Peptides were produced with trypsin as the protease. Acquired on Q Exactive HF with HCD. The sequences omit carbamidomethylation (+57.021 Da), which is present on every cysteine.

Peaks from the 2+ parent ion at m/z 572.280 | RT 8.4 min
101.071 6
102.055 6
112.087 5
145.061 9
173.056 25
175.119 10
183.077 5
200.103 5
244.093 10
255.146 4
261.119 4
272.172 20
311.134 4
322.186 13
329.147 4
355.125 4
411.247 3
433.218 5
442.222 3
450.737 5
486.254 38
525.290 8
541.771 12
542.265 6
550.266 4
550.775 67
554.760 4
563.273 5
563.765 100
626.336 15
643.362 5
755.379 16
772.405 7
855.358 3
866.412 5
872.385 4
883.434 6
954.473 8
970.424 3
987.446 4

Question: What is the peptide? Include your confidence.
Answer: [+43.0058]-EAQETNRPR [0.90]

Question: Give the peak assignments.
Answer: 101.071 -> imm(Q); 102.055 -> imm(E); 112.087 -> imm(R-NH3); 145.061 -> a1; 173.056 -> b1; 175.119 -> y1; 200.103 -> internal-AQ; 244.093 -> b2; 255.146 -> y2-NH3; 272.172 -> y2; 311.134 -> internal-AQE-H2O; 322.186 -> y5^2+; 329.147 -> internal-AQE; 355.125 -> b3-NH3; 411.247 -> y3-NH3; 442.222 -> y7-NH3^2+; 450.737 -> y7^2+; 486.254 -> y8^2+; 525.290 -> y4-NH3; 563.273 -> prec-H2O^2+; 563.765 -> prec-NH3^2+; 626.336 -> y5-NH3; 643.362 -> y5; 755.379 -> y6-NH3; 772.405 -> y6; 855.358 -> b7-NH3; 872.385 -> b7; 883.434 -> y7-NH3; 954.473 -> y8-NH3